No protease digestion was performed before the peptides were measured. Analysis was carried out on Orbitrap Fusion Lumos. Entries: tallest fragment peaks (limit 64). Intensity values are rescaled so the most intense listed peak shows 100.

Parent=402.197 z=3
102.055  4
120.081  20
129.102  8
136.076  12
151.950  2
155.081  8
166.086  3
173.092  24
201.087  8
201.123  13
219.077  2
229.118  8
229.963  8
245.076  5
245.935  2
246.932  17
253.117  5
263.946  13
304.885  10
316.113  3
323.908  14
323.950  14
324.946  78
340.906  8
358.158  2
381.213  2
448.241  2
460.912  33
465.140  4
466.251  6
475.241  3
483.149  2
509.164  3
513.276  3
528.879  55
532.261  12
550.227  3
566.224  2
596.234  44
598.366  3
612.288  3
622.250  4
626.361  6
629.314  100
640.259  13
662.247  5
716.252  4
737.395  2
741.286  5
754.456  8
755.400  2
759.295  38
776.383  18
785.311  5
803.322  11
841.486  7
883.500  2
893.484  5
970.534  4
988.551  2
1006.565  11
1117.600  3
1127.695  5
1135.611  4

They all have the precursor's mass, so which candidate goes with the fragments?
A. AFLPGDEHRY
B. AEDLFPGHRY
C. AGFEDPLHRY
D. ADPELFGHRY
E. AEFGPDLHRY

B, sequence AEDLFPGHRY.

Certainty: very strong
Labelled peaks:
- 475.241: y3
- 532.261: y4
- 629.314: y5
- 776.383: y6
- 201.087: b2
- 316.113: b3
- 612.288: y5-NH3
- 173.092: a2
- 358.158: int EDL
- 448.241: int PGHR
- 102.055: imm. E
- 120.081: imm. F
- 136.076: imm. Y